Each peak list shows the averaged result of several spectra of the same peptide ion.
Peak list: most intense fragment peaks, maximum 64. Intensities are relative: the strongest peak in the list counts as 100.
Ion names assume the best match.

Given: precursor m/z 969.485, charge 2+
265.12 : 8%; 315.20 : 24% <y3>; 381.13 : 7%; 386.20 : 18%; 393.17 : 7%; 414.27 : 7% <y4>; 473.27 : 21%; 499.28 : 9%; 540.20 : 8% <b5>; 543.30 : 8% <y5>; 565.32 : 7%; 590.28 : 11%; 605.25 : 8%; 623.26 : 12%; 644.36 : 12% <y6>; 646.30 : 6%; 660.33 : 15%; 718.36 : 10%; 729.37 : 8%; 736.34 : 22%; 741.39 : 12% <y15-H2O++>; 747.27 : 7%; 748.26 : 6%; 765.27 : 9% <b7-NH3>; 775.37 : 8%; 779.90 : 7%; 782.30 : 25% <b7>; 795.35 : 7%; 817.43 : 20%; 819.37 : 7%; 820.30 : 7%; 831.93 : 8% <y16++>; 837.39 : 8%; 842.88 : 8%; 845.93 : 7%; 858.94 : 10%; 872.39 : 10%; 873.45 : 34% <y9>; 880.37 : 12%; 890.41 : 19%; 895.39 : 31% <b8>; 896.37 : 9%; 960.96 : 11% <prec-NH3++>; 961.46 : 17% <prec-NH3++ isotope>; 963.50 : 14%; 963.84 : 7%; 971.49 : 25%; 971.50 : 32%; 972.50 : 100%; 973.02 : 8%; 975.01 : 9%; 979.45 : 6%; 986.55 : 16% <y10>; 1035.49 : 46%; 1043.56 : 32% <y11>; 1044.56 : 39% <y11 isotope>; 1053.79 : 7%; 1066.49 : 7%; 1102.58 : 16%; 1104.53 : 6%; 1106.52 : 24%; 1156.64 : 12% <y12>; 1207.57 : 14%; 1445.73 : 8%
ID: SGMYTNQLGLGATTEVPAK 99%
Chemical formula: C83H136N22O29S | Monoisotopic mass: 1936.9564 Da | Explained intensity: 32% | Backbone bonds with an ion: 10 of 18 | Order taken from the database: S1-M3, Y4-T5, N6-Q7, G11-T13, P17-K19

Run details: Derived from Zea mays. Dissociation method: CID.